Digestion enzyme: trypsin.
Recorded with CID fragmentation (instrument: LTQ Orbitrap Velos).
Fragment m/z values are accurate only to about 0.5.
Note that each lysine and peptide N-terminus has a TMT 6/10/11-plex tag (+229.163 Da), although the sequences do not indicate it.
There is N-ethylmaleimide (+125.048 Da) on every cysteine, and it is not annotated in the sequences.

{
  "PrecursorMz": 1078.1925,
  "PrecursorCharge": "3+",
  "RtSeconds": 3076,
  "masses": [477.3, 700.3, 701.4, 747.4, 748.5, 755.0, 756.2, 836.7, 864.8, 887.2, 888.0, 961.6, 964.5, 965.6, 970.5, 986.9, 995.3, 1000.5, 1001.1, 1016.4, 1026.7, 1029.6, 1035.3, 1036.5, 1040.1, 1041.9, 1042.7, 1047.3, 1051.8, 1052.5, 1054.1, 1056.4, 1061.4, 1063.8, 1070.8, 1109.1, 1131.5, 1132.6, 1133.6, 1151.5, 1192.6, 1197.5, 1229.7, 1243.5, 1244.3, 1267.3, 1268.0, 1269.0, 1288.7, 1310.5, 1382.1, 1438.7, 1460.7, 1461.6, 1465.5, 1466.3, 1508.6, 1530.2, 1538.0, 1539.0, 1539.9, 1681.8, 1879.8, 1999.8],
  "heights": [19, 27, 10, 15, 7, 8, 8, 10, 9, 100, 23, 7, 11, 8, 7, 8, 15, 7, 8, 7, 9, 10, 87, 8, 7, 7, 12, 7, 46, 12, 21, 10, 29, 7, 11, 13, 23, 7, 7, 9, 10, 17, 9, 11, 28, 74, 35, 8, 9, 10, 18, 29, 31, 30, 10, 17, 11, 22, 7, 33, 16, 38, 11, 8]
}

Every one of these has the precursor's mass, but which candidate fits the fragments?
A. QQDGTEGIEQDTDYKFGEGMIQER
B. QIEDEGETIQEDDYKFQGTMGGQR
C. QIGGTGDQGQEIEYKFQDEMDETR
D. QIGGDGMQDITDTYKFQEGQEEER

D: QIGGDGMQDITDTYKFQEGQEEER. Looking at matched b and y ions, we get 3 for A, 6 for B, 2 for C and 20 for D.

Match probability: 99%
Labelled peaks:
y6 747.4
y9 1151.5
y10 1508.6
y10 2+ 755.0
y11 2+ 836.7
y12 2+ 887.2
y14 2+ 995.3
y15 2+ 1051.8
y16 2+ 1109.1
y19 2+ 1267.3
b5 700.3
b8 1016.4
b9 1131.5
b12 1460.7
b15 2+ 1041.9
b18 2+ 1243.5
b22 2+ 1465.5
b23 2+ 1530.2
y9-H2O 1133.6
y15-H2O 2+ 1042.7
y18-H2O 2+ 1229.7
b5 isotope 701.4
y6 isotope 748.5
b9 isotope 1132.6
b12 isotope 1461.6